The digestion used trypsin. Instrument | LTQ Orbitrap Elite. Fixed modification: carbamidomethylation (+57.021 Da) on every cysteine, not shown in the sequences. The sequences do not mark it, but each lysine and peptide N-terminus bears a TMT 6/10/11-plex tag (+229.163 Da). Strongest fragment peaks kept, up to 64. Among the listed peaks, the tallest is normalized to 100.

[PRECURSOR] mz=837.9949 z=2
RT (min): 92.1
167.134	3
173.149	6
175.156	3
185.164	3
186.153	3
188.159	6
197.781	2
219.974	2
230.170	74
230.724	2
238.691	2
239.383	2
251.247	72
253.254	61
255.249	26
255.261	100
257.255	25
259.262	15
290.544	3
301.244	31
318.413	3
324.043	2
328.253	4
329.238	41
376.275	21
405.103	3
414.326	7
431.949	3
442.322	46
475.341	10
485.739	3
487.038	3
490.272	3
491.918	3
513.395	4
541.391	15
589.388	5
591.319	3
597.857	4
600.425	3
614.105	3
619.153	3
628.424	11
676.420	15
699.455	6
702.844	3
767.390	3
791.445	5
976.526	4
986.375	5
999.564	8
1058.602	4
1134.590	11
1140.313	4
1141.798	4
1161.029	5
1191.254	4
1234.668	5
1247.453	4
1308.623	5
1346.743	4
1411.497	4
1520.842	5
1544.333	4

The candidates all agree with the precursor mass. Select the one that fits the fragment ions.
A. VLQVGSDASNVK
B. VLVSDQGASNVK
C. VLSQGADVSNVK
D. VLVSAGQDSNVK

D = VLVSAGQDSNVK. Matched b and y fragment ions: 8 for A, 11 for B, 8 for C and 14 for D.

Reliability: 0.99
Peak annotations: y1 (376.275), y2 (475.341), y3 (589.388), y4 (676.420), y5 (791.445), y7 (976.526), y9 (1134.590), y11 (1346.743), b1 (329.238), b2 (442.322), b3 (541.391), b4 (628.424), b5 (699.455), b8 (999.564), a1 (301.244), a2 (414.326), a3 (513.395), a4 (600.425), intact tag (230.170)